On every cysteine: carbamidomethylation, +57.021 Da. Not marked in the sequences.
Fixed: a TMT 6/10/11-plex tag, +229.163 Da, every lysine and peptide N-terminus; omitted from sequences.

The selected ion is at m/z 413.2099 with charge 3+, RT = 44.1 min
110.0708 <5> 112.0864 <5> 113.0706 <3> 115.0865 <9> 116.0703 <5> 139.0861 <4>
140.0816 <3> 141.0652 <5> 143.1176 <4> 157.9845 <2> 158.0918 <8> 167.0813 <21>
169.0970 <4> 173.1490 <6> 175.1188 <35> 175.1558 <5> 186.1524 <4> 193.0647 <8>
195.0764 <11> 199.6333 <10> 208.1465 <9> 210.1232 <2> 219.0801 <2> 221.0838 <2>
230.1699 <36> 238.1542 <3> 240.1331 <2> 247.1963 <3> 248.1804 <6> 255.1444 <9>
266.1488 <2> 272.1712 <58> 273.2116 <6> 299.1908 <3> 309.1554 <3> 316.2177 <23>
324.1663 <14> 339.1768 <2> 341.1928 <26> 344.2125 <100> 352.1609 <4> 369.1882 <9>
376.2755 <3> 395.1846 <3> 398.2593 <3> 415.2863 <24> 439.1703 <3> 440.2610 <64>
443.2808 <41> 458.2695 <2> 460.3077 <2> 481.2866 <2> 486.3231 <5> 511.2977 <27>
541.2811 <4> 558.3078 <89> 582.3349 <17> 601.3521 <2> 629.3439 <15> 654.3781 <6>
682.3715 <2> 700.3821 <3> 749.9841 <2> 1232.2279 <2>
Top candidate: NVDAAVS(+79.97)PR, very high, 99%
Precursor mass error: +1.0 ppm
Intensity explained: 73%
Bonds covered: 8 of 8
Protein: Msx2-interacting protein (SPEN, Q96T58)
Taxon: Homo sapiens
Observed mass: 1236.608 Da
Residues whose order the peaks leave open: none
Labelled peaks: imm R-NH3 (112.09), y1-NH3 (158.09), y1 (175.12), tag ion (230.17), y2-NH3 (255.14), y2 (272.17), a1 (316.22), y3-H3PO4 (341.19), b1 (344.21), a2 (415.29), y3 (439.17), y4-H3PO4 (440.26), b2 (443.28), y5-H3PO4 (511.30), b3-NH3 (541.28), b3 (558.31), y6-H3PO4 (582.33), a4 (601.35), b4 (629.34), b5-H2O (682.37), b5 (700.38)

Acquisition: Material from Homo sapiens was analysed. Peptides were generated by digestion with trypsin. The instrument was Q Exactive.